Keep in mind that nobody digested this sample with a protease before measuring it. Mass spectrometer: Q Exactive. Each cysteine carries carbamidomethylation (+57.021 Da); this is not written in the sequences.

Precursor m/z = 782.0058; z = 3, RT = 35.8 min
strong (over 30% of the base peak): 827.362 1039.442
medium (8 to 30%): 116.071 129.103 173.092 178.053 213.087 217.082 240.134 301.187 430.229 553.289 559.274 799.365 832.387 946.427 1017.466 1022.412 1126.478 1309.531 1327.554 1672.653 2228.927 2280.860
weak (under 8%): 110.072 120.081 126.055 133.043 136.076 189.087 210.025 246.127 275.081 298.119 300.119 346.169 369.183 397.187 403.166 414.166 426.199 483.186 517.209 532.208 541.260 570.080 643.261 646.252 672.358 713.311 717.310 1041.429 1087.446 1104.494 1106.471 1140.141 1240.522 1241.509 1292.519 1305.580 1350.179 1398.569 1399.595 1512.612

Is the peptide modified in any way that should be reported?
Yes. On the peptide: cyclisation to pyroglutamate on the N-terminus.

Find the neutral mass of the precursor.
The neutral mass is 2342.996 Da, from (m/z − 1.00728) × 3.

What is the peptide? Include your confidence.
(pyro)-QWVRCNPDSNSANCLEEKGP 99%

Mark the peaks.
827.36 b(6), 1039.44 b(8), 173.09 y(2), 116.07 y(1), 301.19 y(3), 1309.53 b(11)-18, 946.43 y(8), 1327.55 b(11), 1672.65 b(14), 213.09 PD internal, 2228.93 b(19), 430.23 y(4), 559.27 y(5), 553.29 b(4), 1126.48 b(9), 832.39 y(7), 799.37 a(6), 1022.41 b(17)^2, 1017.47 y(9), 672.36 y(6), 1240.52 b(10), 403.17 CLE internal, 275.08 CN internal, 1398.57 b(12), 713.31 b(5), 1305.58 y(12), 1106.47 b(19)-17^2, 1104.49 y(10), 300.12 PDS internal, 397.19 b(3), 1512.61 b(13), 298.12 b(2), 541.26 y(5)-18, 532.21 CLEE internal, 133.04 immonium C(cam), 517.21 NCLE internal

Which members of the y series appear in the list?
y1, y2, y3, y4, y5, y6, y7, y8, y9, y10 and y12.

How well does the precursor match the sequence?
The error is -2.2 ppm relative to the theoretical m/z of 782.0076.

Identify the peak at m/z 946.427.
m/z 946.427 represents y(8), namely the last 8 residues (NCLEEKGP), charge 1+.